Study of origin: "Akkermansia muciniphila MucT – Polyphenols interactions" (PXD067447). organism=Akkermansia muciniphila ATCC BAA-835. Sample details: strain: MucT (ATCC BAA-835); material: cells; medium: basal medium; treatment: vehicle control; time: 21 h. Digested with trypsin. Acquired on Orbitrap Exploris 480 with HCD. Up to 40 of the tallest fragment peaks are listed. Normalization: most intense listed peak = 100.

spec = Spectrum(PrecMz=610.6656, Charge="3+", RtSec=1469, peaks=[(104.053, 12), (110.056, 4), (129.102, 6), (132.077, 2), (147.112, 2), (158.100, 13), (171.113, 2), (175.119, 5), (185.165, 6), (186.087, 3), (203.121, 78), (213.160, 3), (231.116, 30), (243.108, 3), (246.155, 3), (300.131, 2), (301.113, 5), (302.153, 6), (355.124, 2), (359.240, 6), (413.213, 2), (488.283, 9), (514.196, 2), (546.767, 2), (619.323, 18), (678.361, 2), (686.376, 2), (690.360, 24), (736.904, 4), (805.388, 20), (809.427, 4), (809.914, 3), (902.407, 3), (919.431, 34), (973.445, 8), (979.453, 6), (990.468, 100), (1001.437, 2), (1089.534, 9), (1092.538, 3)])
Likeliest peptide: LVNQGLILGEDGQKMSK
Probability: 90%
Close rivals: none
Molecular formula: C78H136N22O26S; Bond coverage: 5 of 16; Source protein: Leucine--tRNA ligase (leuS, B2UM29); Species: Akkermansia muciniphila; Measured neutral mass: 1828.975 Da
Peak labels: immonium M 104.053 | y1-H2O+ 129.102 | y1+ 147.112 | a2+ 185.165 | b2+ 213.160 | y10++ 546.767 | y6+ 678.361 | y9+ 979.453 | y10+ 1092.538
Probably co-isolated: MVANDAMELAR/2 at m/z 610.79, with y1+ 175.119 | b2+ 231.116 | y2+ 246.155 | b3+ 302.153 | y3+ 359.240 | y4+ 488.283 | y5+ 619.323 | y6+ 690.360 | y7+ 805.388 | y8+ 919.431 | y9+ 990.468 | y10+ 1089.534